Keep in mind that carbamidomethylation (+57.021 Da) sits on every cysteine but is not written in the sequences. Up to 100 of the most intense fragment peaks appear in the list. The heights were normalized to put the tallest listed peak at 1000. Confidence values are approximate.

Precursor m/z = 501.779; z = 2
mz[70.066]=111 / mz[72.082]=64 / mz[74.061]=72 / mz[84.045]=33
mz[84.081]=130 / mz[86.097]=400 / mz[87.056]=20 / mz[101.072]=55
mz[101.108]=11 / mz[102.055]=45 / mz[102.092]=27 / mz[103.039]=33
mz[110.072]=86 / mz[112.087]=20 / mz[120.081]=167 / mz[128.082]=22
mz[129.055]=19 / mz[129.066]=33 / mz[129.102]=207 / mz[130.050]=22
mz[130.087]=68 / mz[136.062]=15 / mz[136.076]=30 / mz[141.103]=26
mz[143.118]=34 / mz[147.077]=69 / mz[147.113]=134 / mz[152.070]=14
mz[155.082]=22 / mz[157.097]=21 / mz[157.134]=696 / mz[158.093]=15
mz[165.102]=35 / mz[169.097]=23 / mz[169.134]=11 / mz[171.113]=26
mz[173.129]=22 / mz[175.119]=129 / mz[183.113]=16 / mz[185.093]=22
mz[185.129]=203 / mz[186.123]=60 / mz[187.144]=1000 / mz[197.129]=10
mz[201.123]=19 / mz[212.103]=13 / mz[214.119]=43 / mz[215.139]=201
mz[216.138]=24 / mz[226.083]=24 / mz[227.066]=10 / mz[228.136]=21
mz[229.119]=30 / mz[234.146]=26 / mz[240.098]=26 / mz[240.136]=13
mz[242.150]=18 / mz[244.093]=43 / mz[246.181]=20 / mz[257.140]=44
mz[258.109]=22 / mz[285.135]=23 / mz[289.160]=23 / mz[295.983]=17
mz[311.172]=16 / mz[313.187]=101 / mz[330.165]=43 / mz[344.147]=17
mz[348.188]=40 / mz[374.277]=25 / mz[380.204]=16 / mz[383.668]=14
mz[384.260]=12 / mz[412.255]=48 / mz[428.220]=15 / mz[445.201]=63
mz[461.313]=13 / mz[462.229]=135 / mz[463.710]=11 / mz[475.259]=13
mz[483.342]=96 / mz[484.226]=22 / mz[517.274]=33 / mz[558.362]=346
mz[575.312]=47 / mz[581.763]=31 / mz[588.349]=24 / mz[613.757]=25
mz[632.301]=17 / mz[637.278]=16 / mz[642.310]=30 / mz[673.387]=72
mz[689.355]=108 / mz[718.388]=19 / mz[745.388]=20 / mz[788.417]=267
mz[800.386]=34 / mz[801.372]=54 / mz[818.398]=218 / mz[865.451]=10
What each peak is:
147.113: y1 +K
246.181: y2 +V
374.277: y3 +K
461.313: y4 +S
558.362: y5 +P
673.387: y6 +D
788.417: y7 +D
215.139: b2 +TL
330.165: b3 +D
129.102: y1-H2O
130.087: y1-NH3
197.129: b2-H2O
74.061: a1
187.144: a2
157.097: internal PS-CO
185.093: internal PS
201.123: internal LD-CO
229.119: internal LD
313.187: internal PSK
344.147: internal LDD
412.255: internal PSKV
70.066: imm. P
72.082: imm. V
84.081: imm. K-NH3
86.097: imm. L/I
101.108: imm. K
Best hit: TLDDPSKVK 99%
Mods: none; Monoisotopic mass: 1001.5393 Da; Matched intensity: 49%; Cleavages seen: 7 of 8; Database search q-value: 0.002; From protein: Acetyl-CoA carboxylase (ACC1, Q00955); Observed mass: 1001.543 Da; Termini: one end was not made by the enzyme; Order not fixed by the main ion series: T1-L2

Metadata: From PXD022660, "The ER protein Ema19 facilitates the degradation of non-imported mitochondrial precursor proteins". The study covers Chlamydomonas reinhardtii and Saccharomyces cerevisiae. Conditions of this sample: material: cell lysate; medium: full medium with 2% glucose; extract: GFP-Trap co-immunoprecipitation, on-bead tryptic digest. The digest was prepared with trypsin. MS instrument: Q Exactive HF. The peak lists were processed by MaxQuant, which moves fragments of known charge to their 1+ m/z.